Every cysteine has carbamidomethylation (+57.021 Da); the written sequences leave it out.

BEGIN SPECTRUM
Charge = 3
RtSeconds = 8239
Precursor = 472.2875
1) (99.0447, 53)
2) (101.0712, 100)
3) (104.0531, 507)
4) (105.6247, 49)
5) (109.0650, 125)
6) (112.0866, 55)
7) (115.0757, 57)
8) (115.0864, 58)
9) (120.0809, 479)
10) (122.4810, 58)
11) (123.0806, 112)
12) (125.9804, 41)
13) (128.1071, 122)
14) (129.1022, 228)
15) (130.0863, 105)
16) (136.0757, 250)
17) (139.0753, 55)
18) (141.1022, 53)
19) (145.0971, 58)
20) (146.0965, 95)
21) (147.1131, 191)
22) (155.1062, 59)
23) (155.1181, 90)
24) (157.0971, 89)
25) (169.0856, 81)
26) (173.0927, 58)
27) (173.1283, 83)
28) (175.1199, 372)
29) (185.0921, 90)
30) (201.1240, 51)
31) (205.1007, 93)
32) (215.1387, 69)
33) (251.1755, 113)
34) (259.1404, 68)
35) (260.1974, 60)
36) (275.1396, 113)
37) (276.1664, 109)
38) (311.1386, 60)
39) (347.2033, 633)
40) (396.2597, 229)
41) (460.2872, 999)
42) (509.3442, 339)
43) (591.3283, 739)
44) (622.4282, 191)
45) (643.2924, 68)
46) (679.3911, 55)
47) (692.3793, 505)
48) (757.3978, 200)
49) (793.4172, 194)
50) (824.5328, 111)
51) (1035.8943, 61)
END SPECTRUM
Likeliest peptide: [+26.0157]-LKGAILTTMLATR (0.85)
Mods: an acetaldehyde adduct on the N-terminus
Calculated monoisotopic mass: 1413.8378 Da
Matched intensity: 59%
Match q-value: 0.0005
Residues the ladder does not order: L1-A4
Peak identities:
| m/z | ion |
|---|---|
| 460.2872 | y4 |
| 591.3283 | y5 |
| 347.2033 | y3 |
| 104.0531 | immonium M |
| 692.3793 | y6 |
| 175.1199 | y1 |
| 509.3442 | b5 |
| 396.2597 | b4 |
| 793.4172 | y7 |
| 622.4282 | b6 |
| 251.1755 | b2-NH3 |
| 276.1664 | y2 |
| 215.1387 | internal LT |
| 259.1404 | y2-NH3 |
| 145.0971 | internal AT-CO |
| 173.0927 | internal AT |
| 112.0866 | immonium R-NH3 |

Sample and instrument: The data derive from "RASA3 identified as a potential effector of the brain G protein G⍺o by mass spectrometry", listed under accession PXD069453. The biological source of the sample is Mus musculus. The proteins underwent trypsin digestion. Setup: Q Exactive Plus, HCD.